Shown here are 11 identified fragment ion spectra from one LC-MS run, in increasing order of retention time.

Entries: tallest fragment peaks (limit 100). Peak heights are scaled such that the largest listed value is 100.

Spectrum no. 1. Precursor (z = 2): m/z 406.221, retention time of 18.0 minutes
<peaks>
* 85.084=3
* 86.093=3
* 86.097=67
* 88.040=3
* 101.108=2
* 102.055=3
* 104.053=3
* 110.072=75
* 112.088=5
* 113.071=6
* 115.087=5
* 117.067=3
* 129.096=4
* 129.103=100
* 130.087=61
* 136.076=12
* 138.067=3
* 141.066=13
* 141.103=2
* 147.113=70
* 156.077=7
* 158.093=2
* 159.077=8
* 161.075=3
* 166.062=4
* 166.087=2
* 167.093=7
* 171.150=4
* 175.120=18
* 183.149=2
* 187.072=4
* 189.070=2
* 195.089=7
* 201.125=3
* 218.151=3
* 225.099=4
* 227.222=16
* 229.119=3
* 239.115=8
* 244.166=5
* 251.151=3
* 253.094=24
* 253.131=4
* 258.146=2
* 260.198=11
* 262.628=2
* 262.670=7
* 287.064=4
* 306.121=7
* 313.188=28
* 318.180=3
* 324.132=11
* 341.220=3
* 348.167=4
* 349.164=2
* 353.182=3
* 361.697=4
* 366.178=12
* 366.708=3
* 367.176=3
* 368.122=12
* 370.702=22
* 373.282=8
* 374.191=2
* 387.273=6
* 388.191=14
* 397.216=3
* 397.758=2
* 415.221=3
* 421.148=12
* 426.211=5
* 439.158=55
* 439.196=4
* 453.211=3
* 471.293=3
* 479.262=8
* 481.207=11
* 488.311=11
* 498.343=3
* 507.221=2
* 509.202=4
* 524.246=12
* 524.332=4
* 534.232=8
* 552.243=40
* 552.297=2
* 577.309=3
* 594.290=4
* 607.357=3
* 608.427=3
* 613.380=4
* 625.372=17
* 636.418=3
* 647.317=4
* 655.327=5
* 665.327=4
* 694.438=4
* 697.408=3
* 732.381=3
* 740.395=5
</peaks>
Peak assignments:
mz,ion
147.113,y1
260.198,y2
373.282,y3
488.311,y4
625.372,y5
313.188,y5++
740.395,y6
370.702,y6++
187.072,b2
324.132,b3
439.158,b4
552.243,b5
665.327,b6
129.103,y1-H2O
130.087,y1-NH3
607.357,y5-H2O
361.697,y6-H2O++
306.121,b3-H2O
421.148,b4-H2O
534.232,b5-H2O
647.317,b6-H2O
159.077,a2
524.246,a5
397.216,precursor-H2O++
201.125,internal-DL-CO
225.099,internal-DH-CO
229.119,internal-DL
253.094,internal-DH
366.178,internal-HDL
368.122,internal-DHD
479.262,internal-HDLL
481.207,internal-DHDL
86.097,Imm-L/I
88.040,Imm-D
101.108,Imm-K
110.072,Imm-H
Proposed peptides: {"ADHDLLK": 0.99}
Mods: none
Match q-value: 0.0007
Protein's organism: Danio rerio

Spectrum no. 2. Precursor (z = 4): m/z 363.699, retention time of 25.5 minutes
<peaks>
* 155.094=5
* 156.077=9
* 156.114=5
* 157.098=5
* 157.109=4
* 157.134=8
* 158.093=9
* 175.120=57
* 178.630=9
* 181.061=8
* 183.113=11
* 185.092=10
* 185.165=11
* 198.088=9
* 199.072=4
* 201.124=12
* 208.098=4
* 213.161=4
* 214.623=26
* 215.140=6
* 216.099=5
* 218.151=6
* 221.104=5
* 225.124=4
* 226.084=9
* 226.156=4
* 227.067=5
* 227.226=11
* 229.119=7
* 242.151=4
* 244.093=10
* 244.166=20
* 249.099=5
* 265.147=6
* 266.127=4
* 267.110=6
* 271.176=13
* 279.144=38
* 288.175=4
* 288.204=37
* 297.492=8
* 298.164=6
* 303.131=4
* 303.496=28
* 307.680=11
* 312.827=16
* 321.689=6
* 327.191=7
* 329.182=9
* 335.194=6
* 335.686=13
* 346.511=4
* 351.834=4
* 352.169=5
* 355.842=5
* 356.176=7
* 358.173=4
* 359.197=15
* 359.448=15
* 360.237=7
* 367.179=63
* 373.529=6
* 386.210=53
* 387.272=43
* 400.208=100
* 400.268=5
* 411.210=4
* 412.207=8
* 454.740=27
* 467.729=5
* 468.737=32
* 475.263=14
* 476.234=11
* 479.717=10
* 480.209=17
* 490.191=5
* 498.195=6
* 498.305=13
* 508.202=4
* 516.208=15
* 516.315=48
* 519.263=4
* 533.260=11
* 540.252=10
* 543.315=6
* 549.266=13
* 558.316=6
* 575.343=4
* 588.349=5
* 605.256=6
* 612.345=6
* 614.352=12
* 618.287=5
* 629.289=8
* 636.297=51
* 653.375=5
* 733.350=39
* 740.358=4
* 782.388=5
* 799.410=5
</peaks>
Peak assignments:
mz,ion
175.120,y1
288.204,y2
387.272,y3
516.315,y4
653.375,y5
327.191,y5++
157.109,b2++
214.623,b3++
279.144,b4++
335.686,b5++
799.410,b6
400.208,b6++
468.737,b7++
312.827,b7+++
533.260,b8++
355.842,b8+++
158.093,y1-NH3
271.176,y2-NH3
498.305,y4-H2O
411.210,b3-NH3
540.252,b4-NH3
782.388,b6-NH3
359.197,precursor-H2O++++
185.165,internal-VL-CO
201.124,internal-EV-CO
213.161,internal-VL
229.119,internal-EV
249.099,internal-EH-H2O
267.110,internal-EH
356.176,b8+++ iso1
359.448,precursor-H2O++++ iso1
Proposed peptides: {"RRDEIEHEVLR": 0.99}
Mods: none
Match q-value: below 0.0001
Protein's organism: Danio rerio

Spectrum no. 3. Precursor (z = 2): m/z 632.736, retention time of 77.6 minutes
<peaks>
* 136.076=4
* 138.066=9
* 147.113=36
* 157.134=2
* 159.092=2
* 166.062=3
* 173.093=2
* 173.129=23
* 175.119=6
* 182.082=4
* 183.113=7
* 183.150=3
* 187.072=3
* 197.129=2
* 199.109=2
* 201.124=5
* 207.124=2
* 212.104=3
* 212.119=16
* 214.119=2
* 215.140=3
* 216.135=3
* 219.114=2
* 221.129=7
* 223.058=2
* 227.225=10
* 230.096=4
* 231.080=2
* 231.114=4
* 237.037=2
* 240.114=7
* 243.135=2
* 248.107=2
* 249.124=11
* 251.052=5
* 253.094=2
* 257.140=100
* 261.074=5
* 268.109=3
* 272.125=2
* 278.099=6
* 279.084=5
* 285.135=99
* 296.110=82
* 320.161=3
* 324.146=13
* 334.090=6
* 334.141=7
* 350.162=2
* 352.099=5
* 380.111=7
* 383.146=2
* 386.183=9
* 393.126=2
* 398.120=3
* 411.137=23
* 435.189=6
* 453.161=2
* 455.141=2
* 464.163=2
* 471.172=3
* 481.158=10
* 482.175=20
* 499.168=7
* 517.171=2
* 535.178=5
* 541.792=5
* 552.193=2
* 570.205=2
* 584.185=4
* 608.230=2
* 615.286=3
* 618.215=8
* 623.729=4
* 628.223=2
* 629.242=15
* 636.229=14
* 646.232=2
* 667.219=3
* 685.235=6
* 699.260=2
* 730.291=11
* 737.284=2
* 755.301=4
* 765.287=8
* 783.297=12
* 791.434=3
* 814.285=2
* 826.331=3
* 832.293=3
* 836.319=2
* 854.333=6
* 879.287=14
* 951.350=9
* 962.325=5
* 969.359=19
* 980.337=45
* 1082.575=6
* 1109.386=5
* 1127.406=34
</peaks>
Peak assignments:
mz,ion
147.113,y1
296.110,y2
411.137,y3
482.175,y4
629.242,y5
730.291,y6
879.287,y7
980.337,y8
1127.406,y9
285.135,b2
386.183,b3
535.178,b4
636.229,b5
783.297,b6
854.333,b7
969.359,b8
278.099,y2-H2O
279.084,y2-NH3
393.126,y3-H2O
464.163,y4-H2O
962.325,y8-H2O
1109.386,y9-H2O
517.171,b4-H2O
618.215,b5-H2O
765.287,b6-H2O
383.146,b6-H2O++
836.319,b7-H2O
951.350,b8-H2O
257.140,a2
608.230,a5
755.301,a6
623.729,precursor-H2O++
187.072,internal-AD
219.114,internal-FA
221.129,internal-FT-CO
223.058,internal-TC[+45.9877]-CO
231.114,internal-FT-H2O
249.124,internal-FT
251.052,internal-TC[+45.9877]
320.161,internal-TFA
334.090,internal-TC[+45.9877]T-H2O
334.141,internal-FAD
352.099,internal-TC[+45.9877]T
380.111,internal-FTC[+45.9877]-H2O
398.120,internal-FTC[+45.9877]
435.189,internal-TFAD
499.168,internal-FTC[+45.9877]T
Proposed peptides: {"HFTC[+45.9877]TFADC[+45.9877]K": 0.90}
Protein's organism: Danio rerio

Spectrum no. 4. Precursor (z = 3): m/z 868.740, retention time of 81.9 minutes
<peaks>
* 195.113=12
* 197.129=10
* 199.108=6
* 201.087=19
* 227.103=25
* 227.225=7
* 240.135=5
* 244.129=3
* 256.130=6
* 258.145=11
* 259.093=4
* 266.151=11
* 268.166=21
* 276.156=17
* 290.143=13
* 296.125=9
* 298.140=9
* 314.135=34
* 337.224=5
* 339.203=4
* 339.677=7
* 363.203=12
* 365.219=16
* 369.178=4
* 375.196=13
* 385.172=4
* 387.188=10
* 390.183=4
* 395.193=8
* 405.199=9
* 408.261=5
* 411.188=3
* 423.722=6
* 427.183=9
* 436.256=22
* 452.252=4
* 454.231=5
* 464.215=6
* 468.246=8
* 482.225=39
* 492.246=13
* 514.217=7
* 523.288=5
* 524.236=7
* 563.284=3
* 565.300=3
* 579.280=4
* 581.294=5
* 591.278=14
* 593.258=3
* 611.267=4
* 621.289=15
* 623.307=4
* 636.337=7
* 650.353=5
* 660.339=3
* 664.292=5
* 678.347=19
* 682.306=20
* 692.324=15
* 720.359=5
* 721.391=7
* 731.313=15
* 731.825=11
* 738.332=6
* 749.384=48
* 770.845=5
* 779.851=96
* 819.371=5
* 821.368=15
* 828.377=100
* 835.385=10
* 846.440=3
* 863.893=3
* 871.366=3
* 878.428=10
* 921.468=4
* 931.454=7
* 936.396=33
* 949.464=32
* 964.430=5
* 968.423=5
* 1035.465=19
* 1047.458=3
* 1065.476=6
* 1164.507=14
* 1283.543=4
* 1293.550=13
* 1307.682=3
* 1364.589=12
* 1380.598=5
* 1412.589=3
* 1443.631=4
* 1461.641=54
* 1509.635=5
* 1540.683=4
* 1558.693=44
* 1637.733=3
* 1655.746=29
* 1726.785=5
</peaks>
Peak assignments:
mz,ion
276.156,y2
405.199,y3
591.278,y4
692.324,y5
821.368,y6
411.188,y6++
936.396,y7
1035.465,y8
1164.507,y9
1293.550,y10
1364.589,y11
1461.641,y12
1558.693,y13
779.851,y13++
1655.746,y14
828.377,y14++
1726.785,y15
863.893,y15++
201.087,b2
298.140,b3
427.183,b4
514.217,b5
611.267,b6
682.306,b7
878.428,b9
949.464,b10
258.145,y2-H2O
387.188,y3-H2O
1443.631,y12-H2O
1540.683,y13-H2O
770.845,y13-H2O++
1637.733,y14-H2O
819.371,y14-H2O++
593.258,b6-H2O
664.292,b7-H2O
931.454,b10-H2O
921.468,a10
195.113,internal-PP
197.129,internal-PV
199.108,internal-EP-CO
227.103,internal-EP
256.130,internal-SPA
259.093,internal-EE
266.151,internal-PAP
268.166,internal-APV
296.125,internal-PES-H2O
314.135,internal-PES
339.203,internal-APVA
363.203,internal-APPP
365.219,internal-PAPV
385.172,internal-ESPA
395.193,internal-PPAE
436.256,internal-PAPVA
482.225,internal-PESPA
492.246,internal-PPPAE
524.236,internal-PPAEE
579.280,internal-PESPAP
621.289,internal-PPPAEE
623.307,internal-PPAEEV
Proposed peptides: {"AEPESPAPVAPPPAEEVDETWEEK": 0.99}
Mods: none
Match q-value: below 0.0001
Protein's organism: Danio rerio

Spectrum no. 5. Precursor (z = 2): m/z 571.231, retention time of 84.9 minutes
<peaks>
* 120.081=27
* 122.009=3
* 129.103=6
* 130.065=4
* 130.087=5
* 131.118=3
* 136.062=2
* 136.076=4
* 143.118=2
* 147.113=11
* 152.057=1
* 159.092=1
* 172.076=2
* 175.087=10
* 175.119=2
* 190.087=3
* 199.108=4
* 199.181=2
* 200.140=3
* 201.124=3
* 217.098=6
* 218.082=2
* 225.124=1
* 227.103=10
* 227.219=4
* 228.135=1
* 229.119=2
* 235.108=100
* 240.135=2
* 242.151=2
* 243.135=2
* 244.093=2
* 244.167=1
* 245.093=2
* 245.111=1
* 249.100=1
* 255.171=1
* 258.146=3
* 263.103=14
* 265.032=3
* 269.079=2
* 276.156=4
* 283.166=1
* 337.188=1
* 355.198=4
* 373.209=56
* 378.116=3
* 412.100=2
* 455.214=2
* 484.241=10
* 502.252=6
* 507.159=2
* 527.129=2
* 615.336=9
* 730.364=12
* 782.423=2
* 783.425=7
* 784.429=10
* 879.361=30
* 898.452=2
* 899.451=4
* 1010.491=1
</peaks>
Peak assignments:
mz,ion
147.113,y1
276.156,y2
373.209,y3
502.252,y4
615.336,y5
730.364,y6
879.361,y7
263.103,b2
412.100,b3
527.129,b4
129.103,y1-H2O
130.087,y1-NH3
258.146,y2-H2O
355.198,y3-H2O
484.241,y4-H2O
245.093,b2-H2O
235.108,a2
199.108,internal-EP-CO
201.124,internal-DI-CO
225.124,internal-IE-H2O
227.103,internal-EP
229.119,internal-DI
243.135,internal-IE
265.032,internal-C[+45.9877]D
378.116,internal-C[+45.9877]DI
455.214,internal-DIEP
507.159,internal-C[+45.9877]DIE
120.081,Imm-F
Proposed peptides: {"DFC[+45.9877]DIEPEK": 0.90}
Protein's organism: Danio rerio

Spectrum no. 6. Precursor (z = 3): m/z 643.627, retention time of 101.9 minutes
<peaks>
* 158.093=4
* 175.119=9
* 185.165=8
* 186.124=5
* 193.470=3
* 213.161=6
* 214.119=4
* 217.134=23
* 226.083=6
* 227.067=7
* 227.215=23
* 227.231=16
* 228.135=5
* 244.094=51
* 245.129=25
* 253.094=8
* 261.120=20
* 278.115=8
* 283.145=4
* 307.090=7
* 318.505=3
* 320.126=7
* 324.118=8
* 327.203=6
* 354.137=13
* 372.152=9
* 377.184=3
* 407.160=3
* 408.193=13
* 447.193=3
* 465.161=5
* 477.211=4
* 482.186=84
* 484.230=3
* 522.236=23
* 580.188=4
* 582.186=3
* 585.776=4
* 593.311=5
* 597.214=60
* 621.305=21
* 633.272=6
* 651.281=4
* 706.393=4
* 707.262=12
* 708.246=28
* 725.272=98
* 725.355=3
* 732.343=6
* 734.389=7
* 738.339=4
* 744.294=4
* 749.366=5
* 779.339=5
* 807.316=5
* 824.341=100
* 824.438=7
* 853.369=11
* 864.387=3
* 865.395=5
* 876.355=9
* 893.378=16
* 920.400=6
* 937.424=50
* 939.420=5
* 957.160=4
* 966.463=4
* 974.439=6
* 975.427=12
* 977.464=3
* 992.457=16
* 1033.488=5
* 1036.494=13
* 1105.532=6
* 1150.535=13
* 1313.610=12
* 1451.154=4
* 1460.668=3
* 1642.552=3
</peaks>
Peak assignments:
mz,ion
175.119,y1
324.118,y2
482.186,y4
597.214,y5
725.272,y6
824.341,y7
937.424,y8
1036.494,y9
1150.535,y10
1313.610,y11
1460.668,y12
244.094,b3
372.152,b4
779.339,b7
893.378,b8
992.457,b9
1105.532,b10
158.093,y1-NH3
307.090,y2-NH3
465.161,y4-NH3
580.188,y5-NH3
707.262,y6-H2O
708.246,y6-NH3
807.316,y7-NH3
920.400,y8-NH3
226.083,b3-H2O
876.355,b8-NH3
974.439,b9-H2O
975.427,b9-NH3
185.165,internal-VL-CO
186.124,internal-NV-CO
213.161,internal-VL
214.119,internal-NV
217.134,internal-PF-CO
228.135,internal-VQ
245.129,internal-PF
278.115,internal-YN
327.203,internal-NVL
377.184,internal-YNV
408.193,internal-PFY
522.236,internal-PFYN
621.305,internal-PFYNV
734.389,internal-PFYNVL
Proposed peptides: {"GADQPFYNVLVQDGTC[+45.9877]R": 0.90}
Protein's organism: Danio rerio

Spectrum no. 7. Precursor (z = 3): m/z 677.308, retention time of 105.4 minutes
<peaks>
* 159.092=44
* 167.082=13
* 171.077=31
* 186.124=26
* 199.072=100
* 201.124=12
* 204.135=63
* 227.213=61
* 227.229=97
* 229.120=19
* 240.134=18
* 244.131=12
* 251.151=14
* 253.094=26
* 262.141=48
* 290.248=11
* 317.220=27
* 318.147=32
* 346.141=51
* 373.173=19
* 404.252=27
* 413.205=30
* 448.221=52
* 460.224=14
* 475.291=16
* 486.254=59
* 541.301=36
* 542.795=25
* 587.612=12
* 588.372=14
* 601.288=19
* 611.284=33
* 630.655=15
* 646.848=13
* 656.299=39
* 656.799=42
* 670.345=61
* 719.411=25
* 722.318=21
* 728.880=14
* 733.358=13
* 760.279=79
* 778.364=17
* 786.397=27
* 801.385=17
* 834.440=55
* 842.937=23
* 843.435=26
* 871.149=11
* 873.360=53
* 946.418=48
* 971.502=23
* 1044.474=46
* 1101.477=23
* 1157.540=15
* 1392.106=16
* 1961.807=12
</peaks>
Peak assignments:
mz,ion
262.141,y2
448.221,y3
611.284,y4
760.279,y5
873.360,y6
1101.477,y8
541.301,b5
670.345,b6
801.385,b7
1044.474,b9
1157.540,b10
244.131,y2-H2O
240.134,b2-H2O
413.205,internal-EPSV
159.092,Imm-W
Proposed peptides: {"KEPSVEMQDLIC[+45.9877]YWDK": 0.90}
Protein's organism: Danio rerio

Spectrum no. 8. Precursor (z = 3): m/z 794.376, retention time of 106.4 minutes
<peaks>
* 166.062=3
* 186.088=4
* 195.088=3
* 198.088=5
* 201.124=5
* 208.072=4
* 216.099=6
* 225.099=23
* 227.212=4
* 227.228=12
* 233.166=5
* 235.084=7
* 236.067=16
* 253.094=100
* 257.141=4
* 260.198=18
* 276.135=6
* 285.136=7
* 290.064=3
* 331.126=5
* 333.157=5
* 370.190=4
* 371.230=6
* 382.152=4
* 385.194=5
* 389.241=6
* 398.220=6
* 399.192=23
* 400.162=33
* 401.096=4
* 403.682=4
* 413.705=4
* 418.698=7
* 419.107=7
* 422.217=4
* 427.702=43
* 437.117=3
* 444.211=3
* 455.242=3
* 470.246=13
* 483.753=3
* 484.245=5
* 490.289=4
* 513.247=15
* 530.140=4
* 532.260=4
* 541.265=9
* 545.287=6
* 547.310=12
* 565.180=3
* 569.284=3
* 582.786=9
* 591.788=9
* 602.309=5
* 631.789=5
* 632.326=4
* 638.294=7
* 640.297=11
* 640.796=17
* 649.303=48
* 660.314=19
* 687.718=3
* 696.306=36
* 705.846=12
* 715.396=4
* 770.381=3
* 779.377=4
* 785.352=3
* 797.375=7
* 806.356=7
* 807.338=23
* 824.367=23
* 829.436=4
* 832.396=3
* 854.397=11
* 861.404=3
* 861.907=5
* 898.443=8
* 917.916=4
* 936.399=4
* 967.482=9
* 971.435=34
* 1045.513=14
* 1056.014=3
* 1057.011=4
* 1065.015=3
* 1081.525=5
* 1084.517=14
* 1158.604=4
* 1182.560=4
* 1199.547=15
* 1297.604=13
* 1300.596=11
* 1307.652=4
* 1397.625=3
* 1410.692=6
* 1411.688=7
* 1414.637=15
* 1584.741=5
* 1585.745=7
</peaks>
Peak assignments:
mz,ion
260.198,y2
389.241,y3
490.289,y4
547.310,y5
696.306,y6
824.367,y7
971.435,y8
1084.517,y9
1199.547,y10
1300.596,y11
1414.637,y12
1584.741,y14
861.404,y15++
1065.015,y18++
253.094,b2
400.162,b3
513.247,b4
660.314,b5
797.375,b6
399.192,b6++
854.397,b7
427.702,b7++
967.482,b8
484.245,b8++
1081.525,b9
541.265,b9++
591.788,b10++
1297.604,b11
649.303,b11++
1410.692,b12
705.846,b12++
779.377,b13++
917.916,b15++
371.230,y3-H2O
806.356,y7-H2O
807.338,y7-NH3
403.682,y7-H2O++
1056.014,y18-H2O++
235.084,b2-H2O
382.152,b3-H2O
418.698,b7-H2O++
532.260,b9-H2O++
582.786,b10-H2O++
640.297,b11-H2O++
640.796,b11-NH3++
770.381,b13-H2O++
225.099,a2
195.088,internal-HG
198.088,internal-NT-H2O
216.099,internal-NT
257.141,internal-HF-CO
276.135,internal-FQ
285.136,internal-HF
331.126,internal-NTD
398.220,internal-HFL
422.217,internal-HGIN
437.117,internal-C[+45.9877]GTE
444.211,internal-INTD
455.242,internal-LFHG
545.287,internal-HFLF
861.907,y15++ iso1
1411.688,b12 iso1
1585.745,y14 iso1
Proposed peptides: {"DHFLFHGINTDLFQC[+45.9877]GTELK": 0.90}
Protein's organism: Danio rerio

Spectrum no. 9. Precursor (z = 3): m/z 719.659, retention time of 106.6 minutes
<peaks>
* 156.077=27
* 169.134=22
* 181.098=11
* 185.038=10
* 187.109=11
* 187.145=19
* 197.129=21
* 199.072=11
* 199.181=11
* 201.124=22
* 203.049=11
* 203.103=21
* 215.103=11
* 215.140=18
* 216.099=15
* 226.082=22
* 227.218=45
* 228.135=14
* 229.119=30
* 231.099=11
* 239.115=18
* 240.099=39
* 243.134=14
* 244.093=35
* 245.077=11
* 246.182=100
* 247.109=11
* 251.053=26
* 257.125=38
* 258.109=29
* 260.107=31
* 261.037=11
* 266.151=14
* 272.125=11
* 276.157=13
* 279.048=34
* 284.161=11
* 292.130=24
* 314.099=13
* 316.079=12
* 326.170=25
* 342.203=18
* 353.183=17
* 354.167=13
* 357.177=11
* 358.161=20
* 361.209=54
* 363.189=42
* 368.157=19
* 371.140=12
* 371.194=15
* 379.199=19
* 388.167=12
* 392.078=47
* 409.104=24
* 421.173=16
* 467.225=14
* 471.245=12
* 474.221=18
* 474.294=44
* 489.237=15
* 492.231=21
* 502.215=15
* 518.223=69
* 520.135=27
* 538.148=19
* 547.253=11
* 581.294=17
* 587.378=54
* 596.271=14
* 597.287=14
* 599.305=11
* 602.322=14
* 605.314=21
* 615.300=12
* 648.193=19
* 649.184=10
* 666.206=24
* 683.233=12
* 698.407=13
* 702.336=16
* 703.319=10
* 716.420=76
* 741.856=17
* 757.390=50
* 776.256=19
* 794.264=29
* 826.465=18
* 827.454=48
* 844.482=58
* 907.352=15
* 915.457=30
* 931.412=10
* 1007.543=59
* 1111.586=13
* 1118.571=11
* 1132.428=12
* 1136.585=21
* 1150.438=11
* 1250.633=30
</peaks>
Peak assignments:
mz,ion
246.182,y2
361.209,y3
474.294,y4
587.378,y5
716.420,y6
844.482,y7
1007.543,y8
1136.585,y9
1250.633,y10
279.048,b2
538.148,b4
666.206,b5
794.264,b6
907.352,b7
1150.438,b9
698.407,y6-H2O
826.465,y7-H2O
827.454,y7-NH3
1118.571,y9-H2O
261.037,b2-H2O
392.078,b3-H2O
520.135,b4-H2O
648.193,b5-H2O
649.184,b5-NH3
776.256,b6-H2O
1132.428,b9-H2O
251.053,a2
342.203,internal-LLD
353.183,internal-QEL-H2O
357.177,internal-LNE
371.194,internal-QEL
388.167,internal-MQQ
409.104,internal-C[+45.9877]MQ
421.173,internal-EYQ
471.245,internal-ELLD
Proposed peptides: {"EC[+45.9877]MQQQLNEYQELLDVK": 0.90}
Protein's organism: Danio rerio

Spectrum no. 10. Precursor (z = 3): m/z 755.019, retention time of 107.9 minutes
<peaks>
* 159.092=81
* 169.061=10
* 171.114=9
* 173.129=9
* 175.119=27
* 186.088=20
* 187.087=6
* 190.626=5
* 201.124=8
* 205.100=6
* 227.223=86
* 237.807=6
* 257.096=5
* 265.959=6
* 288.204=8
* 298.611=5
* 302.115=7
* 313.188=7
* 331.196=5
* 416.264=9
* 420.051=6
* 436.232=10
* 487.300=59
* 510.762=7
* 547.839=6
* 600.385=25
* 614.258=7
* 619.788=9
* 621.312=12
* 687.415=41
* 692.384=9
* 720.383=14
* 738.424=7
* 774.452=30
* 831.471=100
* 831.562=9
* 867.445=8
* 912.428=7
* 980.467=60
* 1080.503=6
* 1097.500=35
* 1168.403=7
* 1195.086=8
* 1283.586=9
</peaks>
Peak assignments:
mz,ion
175.119,y1
288.204,y2
416.264,y3
487.300,y4
600.385,y5
687.415,y6
774.452,y7
831.471,y8
980.467,y9
186.088,b2
621.312,b6
720.383,b7
867.445,b8
1097.500,b10
1283.586,b11
169.061,b2-NH3
692.384,a7
173.129,internal-SI-CO
201.124,internal-SI
302.115,internal-DW
313.188,internal-IAQ
436.232,internal-ANLH
159.092,Imm-W
Proposed peptides: {"GQANLHVFDDWC[+45.9877]GSSIAQLR": 0.90}
Protein's organism: Danio rerio

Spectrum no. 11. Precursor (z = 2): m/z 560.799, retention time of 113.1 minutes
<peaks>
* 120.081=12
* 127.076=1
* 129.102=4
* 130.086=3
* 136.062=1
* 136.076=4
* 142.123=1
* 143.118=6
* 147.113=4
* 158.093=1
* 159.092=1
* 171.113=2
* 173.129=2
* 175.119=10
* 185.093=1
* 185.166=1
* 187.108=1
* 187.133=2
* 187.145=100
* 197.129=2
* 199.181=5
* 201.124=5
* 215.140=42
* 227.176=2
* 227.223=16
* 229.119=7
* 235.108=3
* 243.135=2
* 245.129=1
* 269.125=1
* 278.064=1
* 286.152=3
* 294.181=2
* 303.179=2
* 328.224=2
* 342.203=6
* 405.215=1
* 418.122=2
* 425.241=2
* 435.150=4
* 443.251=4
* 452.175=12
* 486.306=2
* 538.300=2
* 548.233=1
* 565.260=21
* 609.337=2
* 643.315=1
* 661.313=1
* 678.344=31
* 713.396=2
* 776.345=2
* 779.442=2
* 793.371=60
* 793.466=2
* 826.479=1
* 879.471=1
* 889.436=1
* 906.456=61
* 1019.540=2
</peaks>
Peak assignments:
mz,ion
175.119,y1
303.179,y2
452.175,y3
565.260,y4
678.344,y5
793.371,y6
906.456,y7
1019.540,y8
215.140,b2
328.224,b3
443.251,b4
158.093,y1-NH3
286.152,y2-NH3
435.150,y3-NH3
548.233,y4-NH3
661.313,y5-NH3
776.345,y6-NH3
889.436,y7-NH3
197.129,b2-H2O
425.241,b4-H2O
187.145,a2
199.181,internal-LI-CO
201.124,internal-ID-CO
227.176,internal-LI
229.119,internal-ID
278.064,internal-C[+45.9877]Q
342.203,internal-LID
Proposed peptides: {"TLIDILC[+45.9877]QR": 0.90}
Protein's organism: Danio rerio

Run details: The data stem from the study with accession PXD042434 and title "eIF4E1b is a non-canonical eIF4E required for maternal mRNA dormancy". The sample was obtained from Danio rerio. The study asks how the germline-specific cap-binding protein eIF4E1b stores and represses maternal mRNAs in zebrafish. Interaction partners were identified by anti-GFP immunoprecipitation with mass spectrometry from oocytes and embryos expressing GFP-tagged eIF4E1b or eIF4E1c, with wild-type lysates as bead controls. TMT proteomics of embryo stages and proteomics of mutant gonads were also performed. Protease used: trypsin. The fragmentation method was HCD.